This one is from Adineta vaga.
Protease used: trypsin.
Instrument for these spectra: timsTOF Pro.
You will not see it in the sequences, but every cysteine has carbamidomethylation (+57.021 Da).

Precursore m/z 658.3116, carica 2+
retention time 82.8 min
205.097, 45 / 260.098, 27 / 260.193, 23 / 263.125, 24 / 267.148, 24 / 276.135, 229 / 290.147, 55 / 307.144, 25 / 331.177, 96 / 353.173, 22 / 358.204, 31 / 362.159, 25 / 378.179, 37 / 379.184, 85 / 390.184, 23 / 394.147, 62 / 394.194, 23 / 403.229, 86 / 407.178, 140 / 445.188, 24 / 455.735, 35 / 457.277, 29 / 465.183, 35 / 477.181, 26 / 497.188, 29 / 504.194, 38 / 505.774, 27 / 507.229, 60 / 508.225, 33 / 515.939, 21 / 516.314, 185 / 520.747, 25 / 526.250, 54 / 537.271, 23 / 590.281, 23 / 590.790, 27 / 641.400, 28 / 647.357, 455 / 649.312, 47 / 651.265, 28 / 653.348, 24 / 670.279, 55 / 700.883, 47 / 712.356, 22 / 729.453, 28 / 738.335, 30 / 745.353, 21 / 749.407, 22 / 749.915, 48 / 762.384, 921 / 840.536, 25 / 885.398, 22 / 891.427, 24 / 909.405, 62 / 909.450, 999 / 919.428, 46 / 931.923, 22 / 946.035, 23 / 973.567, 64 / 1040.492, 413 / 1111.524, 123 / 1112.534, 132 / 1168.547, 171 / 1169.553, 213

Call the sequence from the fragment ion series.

Precursor at m/z 658.3116 and 2+, hence neutral mass 1314.609 Da.

y ladder from the C-terminus, baseline water + proton = 19.018:
y2 290.147: +271.129 = a gap that may be D + R (this step gives no order)
y3 403.229: +113.082 = L/I
y4 516.314: +113.085 = L/I
y5 647.357: +131.043 = M
y6 762.384: +115.027 = D
y7 909.450: +147.066 = F
y8 1040.492: +131.042 = M
y9 1111.524: +71.032 = A
y10 1168.547: +57.023 = G
From the last y ion to the whole peptide (MH+): 147.07 = F

The b series is read from the N-terminus and starts from a proton (1.007):
b2 205.097: +204.090 = a gap that may be F + G (this step gives no order)
b3 276.135: +71.038 = A
b4 407.178: +131.043 = M

Result: FGAMFDMLL{271.129}, incomplete where a mass is shown. Read L as L or I.

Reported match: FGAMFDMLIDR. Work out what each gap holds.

271.129: DR, 271.128 by calculation
The whole peptide comes to 1314.610 Da, against 1314.609 measured.

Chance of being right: 99%
Fragment annotation: 205.10 [b2] | 276.14 [b3] | 290.15 [y2] | 403.23 [y3] | 407.18 [b4] | 465.18 [int(AMFD)] | 507.23 [int(FDML)] | 516.31 [y4] | 520.75 [y8^2] | 647.36 [y5] | 649.31 [precursor-18^2] | 651.27 [b6-18] | 745.35 [y6-17] | 762.38 [y6] | 891.43 [y7-18] | 909.45 [y7] | 1040.49 [y8] | 1111.52 [y9] | 1112.53 [y9 13C] | 1168.55 [y10] | 1169.55 [y10 13C]